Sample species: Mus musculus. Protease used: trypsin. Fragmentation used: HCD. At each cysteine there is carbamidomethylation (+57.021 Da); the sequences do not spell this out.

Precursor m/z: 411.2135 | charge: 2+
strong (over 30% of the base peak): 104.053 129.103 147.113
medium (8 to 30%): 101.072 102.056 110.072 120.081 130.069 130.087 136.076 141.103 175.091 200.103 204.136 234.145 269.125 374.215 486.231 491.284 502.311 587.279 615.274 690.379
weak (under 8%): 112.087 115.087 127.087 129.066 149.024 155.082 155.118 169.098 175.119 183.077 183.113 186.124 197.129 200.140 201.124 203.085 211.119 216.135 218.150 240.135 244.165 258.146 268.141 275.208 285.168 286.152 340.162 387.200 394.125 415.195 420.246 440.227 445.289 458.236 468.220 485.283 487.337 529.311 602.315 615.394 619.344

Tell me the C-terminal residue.
Lysine, symbol K.

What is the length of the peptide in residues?
Residues: 8.

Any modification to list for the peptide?
Nope.

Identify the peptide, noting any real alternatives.
MAQASVSK
Probability correct: 99%

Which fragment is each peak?
imm Q (101.07), imm M (104.05), y1-H2O (129.10), y1-NH3 (130.09), y1 (147.11), a2 (175.09), b2 (203.09), y2-H2O (216.14), y2 (234.15), internal ASV-H2O (240.14), internal ASV (258.15), y4 (420.25), y5 (491.28), y6-NH3 (602.32), y6 (619.34), y7 (690.38)